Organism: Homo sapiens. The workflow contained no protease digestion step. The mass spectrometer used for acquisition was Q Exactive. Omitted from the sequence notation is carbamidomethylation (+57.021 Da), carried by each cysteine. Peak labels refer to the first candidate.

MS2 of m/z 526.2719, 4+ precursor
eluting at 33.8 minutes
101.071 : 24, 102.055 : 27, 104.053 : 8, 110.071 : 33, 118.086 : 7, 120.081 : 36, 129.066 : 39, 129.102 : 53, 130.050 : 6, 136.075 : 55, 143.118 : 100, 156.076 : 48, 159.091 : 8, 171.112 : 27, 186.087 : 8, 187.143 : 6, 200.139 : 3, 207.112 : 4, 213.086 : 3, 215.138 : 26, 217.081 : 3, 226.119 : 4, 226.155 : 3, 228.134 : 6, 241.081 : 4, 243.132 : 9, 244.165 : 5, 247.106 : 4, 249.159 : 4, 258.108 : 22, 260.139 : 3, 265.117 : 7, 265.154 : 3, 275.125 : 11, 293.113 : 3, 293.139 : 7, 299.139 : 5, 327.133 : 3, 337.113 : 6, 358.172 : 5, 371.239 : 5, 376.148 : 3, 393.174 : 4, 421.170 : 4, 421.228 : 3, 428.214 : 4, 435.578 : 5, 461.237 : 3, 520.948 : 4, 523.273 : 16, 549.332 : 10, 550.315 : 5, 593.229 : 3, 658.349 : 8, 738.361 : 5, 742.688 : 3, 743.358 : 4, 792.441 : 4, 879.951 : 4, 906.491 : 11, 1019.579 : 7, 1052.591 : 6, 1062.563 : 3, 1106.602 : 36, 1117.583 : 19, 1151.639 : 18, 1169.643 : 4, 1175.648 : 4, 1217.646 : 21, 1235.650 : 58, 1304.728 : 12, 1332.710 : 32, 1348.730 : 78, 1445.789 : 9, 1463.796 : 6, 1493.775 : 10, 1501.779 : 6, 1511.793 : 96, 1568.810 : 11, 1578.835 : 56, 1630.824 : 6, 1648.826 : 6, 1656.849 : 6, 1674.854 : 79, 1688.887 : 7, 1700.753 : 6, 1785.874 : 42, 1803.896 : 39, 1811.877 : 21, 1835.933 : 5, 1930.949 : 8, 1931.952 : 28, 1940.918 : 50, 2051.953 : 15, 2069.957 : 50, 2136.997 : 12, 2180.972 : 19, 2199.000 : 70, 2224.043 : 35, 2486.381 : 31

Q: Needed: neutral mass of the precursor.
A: Neutral mass: 2101.058 Da; formula: (m/z − 1.00728) × 4.

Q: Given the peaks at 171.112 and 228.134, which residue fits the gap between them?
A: Measured gap 57.022 versus residue mass 57.021: a match to glycine (G).

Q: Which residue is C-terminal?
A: Histidine, H.

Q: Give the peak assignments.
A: y1 +H at 156.076, y2 +H at 293.139, y3 +K at 421.228, y4 +K at 549.332, y6 +KD at 792.441, y7 +N at 906.491, y8 +L at 1019.579, y9 +S at 1106.602, y10 +E at 1235.650, y11 +L at 1348.730, y12 +Y at 1511.793, y13 +Y at 1674.854, y14 +E at 1803.896, y16 +GA at 1931.952, b2 +AV at 171.112, b3 +G at 228.134, b5 +AE at 428.214, y2-H2O at 275.125, y10-H2O at 1217.646, y12-H2O at 1493.775, y13-H2O at 1656.849, y14-H2O at 1785.874, a2 at 143.118, a3 at 200.139, internal GA-CO at 101.071, internal GA at 129.066, internal LE-CO at 215.138, internal ES at 217.081, internal LE at 243.132, internal GAE at 258.108, internal EY-CO at 265.117, internal EY at 293.113, internal YY-CO at 299.139, internal YY at 327.133, internal NKD at 358.172, internal GAEY at 421.170, immonium E at 102.055, immonium H at 110.071, immonium Y at 136.075

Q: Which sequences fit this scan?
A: AVGAEYYLESLNKDKKHH (confident)